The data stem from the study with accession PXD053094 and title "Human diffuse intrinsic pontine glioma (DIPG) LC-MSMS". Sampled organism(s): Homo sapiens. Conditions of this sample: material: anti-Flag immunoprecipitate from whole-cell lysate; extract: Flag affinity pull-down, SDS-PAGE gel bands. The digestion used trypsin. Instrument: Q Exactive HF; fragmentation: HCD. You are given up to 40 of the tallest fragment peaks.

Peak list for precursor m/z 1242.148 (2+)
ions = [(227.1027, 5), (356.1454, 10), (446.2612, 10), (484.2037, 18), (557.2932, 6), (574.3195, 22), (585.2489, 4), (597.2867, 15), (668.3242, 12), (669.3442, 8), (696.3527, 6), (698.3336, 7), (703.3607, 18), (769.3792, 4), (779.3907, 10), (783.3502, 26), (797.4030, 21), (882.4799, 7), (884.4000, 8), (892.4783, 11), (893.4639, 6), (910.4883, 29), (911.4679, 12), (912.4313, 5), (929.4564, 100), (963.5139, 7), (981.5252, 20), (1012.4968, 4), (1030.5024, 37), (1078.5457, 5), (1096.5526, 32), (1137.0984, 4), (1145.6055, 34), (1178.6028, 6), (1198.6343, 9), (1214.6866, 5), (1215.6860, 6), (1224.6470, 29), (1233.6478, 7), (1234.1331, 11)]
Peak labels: 1214.6866: y13, 1215.6860: y13 isotope, 1233.6478: precursor-NH3++
Peptide matches:
* GHPQADENLGHLGGASGTGTLLRPK | 0.60
* anything else | 0.40
Observed mass: 2482.281 Da